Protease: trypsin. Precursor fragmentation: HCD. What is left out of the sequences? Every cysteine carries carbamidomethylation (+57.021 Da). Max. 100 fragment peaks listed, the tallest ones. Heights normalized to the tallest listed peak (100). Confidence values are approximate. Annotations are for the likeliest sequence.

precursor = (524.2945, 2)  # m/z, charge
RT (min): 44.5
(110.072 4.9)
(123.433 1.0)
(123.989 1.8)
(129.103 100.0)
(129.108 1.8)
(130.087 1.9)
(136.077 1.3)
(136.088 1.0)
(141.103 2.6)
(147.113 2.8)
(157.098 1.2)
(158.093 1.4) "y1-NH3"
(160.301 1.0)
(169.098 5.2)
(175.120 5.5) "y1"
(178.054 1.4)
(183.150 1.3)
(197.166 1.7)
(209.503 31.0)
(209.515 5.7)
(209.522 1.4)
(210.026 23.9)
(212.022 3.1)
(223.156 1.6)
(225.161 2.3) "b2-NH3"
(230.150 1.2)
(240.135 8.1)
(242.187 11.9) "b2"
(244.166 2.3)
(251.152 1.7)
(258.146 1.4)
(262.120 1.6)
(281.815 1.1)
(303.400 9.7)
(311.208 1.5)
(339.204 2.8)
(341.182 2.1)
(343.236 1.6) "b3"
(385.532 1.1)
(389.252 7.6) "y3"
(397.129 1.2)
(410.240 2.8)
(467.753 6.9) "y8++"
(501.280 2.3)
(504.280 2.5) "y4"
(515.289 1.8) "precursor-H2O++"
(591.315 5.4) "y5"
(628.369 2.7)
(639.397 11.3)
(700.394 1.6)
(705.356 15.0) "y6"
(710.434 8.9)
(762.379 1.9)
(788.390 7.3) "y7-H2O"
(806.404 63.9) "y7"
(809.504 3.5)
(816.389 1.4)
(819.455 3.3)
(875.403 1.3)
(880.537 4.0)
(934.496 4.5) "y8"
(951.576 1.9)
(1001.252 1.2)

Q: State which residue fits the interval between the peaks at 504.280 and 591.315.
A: A residue mass of 87.032, that of serine (S), matches the observed gap of 87.035.

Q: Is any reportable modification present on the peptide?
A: No modification to report.

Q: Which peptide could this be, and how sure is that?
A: IKTNSDLTR (99%)